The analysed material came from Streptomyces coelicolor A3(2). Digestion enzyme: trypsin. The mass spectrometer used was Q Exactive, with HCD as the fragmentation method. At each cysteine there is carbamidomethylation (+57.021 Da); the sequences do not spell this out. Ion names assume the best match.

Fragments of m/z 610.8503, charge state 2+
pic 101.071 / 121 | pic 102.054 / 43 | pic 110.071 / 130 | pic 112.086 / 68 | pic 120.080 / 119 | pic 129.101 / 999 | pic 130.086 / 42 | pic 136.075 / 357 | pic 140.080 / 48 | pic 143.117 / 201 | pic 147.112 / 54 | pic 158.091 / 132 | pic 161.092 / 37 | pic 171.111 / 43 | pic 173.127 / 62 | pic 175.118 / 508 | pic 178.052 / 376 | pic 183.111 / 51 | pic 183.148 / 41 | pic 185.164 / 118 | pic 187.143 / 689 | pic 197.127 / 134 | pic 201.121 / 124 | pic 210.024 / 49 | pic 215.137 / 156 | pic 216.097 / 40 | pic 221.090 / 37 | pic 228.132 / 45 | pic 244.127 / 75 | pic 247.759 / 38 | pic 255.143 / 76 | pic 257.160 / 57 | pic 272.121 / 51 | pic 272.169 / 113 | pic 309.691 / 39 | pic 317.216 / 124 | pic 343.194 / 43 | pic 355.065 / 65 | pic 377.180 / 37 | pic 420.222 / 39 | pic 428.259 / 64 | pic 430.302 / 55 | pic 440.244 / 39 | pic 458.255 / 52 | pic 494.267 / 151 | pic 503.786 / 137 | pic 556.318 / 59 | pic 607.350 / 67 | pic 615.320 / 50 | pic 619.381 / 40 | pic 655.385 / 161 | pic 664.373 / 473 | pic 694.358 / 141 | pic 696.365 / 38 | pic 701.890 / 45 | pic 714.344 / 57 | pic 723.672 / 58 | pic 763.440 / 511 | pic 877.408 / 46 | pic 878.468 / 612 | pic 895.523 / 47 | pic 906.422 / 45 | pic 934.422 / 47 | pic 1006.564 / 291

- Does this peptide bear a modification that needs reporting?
  No, nothing to report.

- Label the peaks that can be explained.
  112.086 = Imm-R-NH3; 136.075 = Imm-Y; 143.117 = int(GL-CO); 158.091 = y1-NH3; 171.111 = int(GL); 175.118 = y1; 187.143 = a2; 197.127 = b2-H2O; 215.137 = b2; 221.090 = int(GY); 228.132 = int(GLG); 244.127 = int(KD); 257.160 = y2-NH3; 272.121 = int(DVG); 343.194 = int(KDV); 420.222 = y3-NH3; 440.244 = b4-H2O; 458.255 = b4; 494.267 = y4; 503.786 = y9++; 607.350 = y5; 664.373 = y6; 763.440 = y7; 878.468 = y8; 1006.564 = y9

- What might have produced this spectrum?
    TLKDVGLGYVR, 99%
Probable second peptide in the scan: SVRDNAAYGLEVQGVPR, charge 3, m/z 610.98; its peaks: 272.169 = y2; 428.259 = y4; 556.318 = y5; 655.385 = y6; 714.344 = b7; 877.408 = b8